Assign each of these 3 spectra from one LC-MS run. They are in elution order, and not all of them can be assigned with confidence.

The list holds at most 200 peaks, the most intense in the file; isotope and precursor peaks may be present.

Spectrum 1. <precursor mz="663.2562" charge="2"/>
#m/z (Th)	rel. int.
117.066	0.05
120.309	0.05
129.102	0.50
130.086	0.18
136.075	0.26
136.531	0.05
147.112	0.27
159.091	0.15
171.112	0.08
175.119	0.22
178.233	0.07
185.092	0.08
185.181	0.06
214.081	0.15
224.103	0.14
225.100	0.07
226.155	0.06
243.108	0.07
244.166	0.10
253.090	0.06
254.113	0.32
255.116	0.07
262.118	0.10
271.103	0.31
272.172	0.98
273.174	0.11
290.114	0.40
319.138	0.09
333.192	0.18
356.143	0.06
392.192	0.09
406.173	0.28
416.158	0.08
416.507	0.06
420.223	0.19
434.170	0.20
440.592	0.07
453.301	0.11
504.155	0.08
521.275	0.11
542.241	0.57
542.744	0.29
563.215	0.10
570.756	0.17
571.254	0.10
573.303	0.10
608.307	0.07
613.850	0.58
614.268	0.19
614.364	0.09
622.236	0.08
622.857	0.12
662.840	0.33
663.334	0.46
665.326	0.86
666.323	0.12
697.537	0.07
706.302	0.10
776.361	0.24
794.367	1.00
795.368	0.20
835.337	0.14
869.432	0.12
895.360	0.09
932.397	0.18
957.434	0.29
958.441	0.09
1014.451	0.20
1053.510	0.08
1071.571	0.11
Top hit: SGS(+79.97)GYEGSTSWK 98%
Peak annotations:
  147.112 y(1)
  333.192 y(2)
  420.223 y(3)
  521.275 y(4)
  608.307 y(5)
  665.326 y(6)
  794.367 y(7)
  957.434 y(8)
  1014.451 y(9)
  129.102 y(1)-H2O
  130.086 y(1)-NH3
  776.361 y(7)-H2O
  542.241 y(10)-H3PO4 2+
  570.756 y(11)-H3PO4 2+
  214.081 b(3)-H3PO4
  271.103 b(4)-H3PO4
  434.170 b(5)-H3PO4
  563.215 b(6)-H3PO4
  117.066 a(2)
  614.268 p-H3PO4 2+
  136.075 imm Y
  159.091 imm W
  542.744 y(10)-H3PO4 2+ M+1
  571.254 y(11)-H3PO4 2+ M+1
  666.323 y(6) M+1
  795.368 y(7) M+1
  958.441 y(8) M+1

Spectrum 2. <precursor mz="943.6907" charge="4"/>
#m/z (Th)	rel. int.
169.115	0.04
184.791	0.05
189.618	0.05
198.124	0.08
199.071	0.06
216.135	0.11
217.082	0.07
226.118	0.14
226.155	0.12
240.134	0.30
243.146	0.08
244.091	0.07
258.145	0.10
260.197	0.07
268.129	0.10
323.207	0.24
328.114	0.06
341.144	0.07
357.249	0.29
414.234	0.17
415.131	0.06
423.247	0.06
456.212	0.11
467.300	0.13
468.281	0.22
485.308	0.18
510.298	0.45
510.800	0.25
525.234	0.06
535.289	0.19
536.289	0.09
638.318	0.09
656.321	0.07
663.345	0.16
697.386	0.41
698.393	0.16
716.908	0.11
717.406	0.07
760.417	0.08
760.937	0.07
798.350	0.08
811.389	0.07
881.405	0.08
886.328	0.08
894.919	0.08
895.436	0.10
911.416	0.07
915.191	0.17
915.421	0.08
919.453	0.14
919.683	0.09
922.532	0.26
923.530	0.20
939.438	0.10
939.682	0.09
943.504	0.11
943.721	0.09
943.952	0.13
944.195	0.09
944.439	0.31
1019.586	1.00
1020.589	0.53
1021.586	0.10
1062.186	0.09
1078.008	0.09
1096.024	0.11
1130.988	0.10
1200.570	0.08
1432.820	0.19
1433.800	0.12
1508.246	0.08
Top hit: ESEKS(+79.97)LENETLNKEEDC(+57.02)HSPTSKPPKPDQPLK 35% or ESEKSLENETLNKEEDC(+57.02)HS(+79.97)PTSKPPKPDQPLK 25% or ESEKSLENET(+79.97)LNKEEDC(+57.02)HSPTSKPPKPDQPLK 20% or ES(+79.97)EKSLENETLNKEEDC(+57.02)HSPTSKPPKPDQPLK 15%
Too few site-determining ions to place the modification firmly.
Peak annotations for the leading candidate:
  260.197 y(2)
  357.249 y(3)
  485.308 y(4)
  697.386 y(6)
  922.532 y(8)
  1019.586 y(9)
  510.298 y(9) 2+
  1432.820 y(13)
  716.908 y(13) 2+
  760.417 y(14) 2+
  811.389 y(21) 3+
  217.082 b(2)
  467.300 y(4)-H2O
  468.281 y(4)-NH3
  199.071 b(2)-H2O
  328.114 b(3)-H2O
  456.212 b(4)-H2O
  656.321 b(6)-H3PO4
  939.438 p-NH3 4+
  198.124 internal-QP-CO
  216.135 internal-SK
  226.118 internal-QP
  226.155 internal-KP
  240.134 internal-EK-H2O
  243.146 internal-NK
  244.091 internal-EN
  258.145 internal-EK
  323.207 internal-KPP
  341.144 internal-PDQ
  414.234 internal-PTSK
  535.289 internal-PPKPD
  663.345 internal-PPKPDQ
  510.800 y(9) 2+ M+1
  536.289 internal-PPKPD M+1
  698.393 y(6) M+1
  717.406 y(13) 2+ M+1
  923.530 y(8) M+1
  939.682 p-NH3 4+ M+1
  1020.589 y(9) M+1
  1021.586 y(9) M+2

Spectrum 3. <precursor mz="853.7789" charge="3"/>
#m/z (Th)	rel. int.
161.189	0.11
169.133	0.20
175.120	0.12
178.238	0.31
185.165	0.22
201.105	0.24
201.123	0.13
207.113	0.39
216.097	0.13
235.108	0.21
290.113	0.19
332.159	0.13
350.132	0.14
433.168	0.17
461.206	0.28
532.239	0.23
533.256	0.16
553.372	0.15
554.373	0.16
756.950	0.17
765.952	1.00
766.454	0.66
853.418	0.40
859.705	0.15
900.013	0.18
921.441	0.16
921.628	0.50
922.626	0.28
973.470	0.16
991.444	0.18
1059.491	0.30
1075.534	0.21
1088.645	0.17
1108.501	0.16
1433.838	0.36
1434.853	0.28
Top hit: SFDTVIGAGT(+79.97)PPGQTEPLLVVRPK 85%
Peak annotations:
  921.628 y(8)
  1433.838 y(13)
  765.952 y(14) 2+
  235.108 b(2)
  350.132 b(3)
  756.950 y(14)-H2O 2+
  900.013 y(18)-H3PO4 2+
  433.168 b(4)-H2O
  532.239 b(5)-H2O
  207.113 a(2)
  201.123 internal-TV
  766.454 y(14) 2+ M+1
  922.626 y(8) M+1
  1434.853 y(13) M+1

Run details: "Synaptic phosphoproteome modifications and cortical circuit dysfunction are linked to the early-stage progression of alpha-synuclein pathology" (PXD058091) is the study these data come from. The analysed material came from Mus musculus. Mice were injected in the cortex or striatum with mouse alpha-synuclein preformed fibrils (PFFs) or monomeric alpha-synuclein as control to model early synucleinopathy. Phosphoproteomics of sensorimotor cortex homogenates 3 months post-injection compares PFF- versus monomer-injected animals for each injection site. Conditions of this sample: strain: C57; material: sensorimotor cortex homogenate; treatment: alpha-synuclein preformed fibrils; time: 3 months post-injection; extract: phosphopeptide enrichment (PolyMAC). Protease used: trypsin. Instrument used: Orbitrap Fusion Lumos. Fragmentation used: HCD.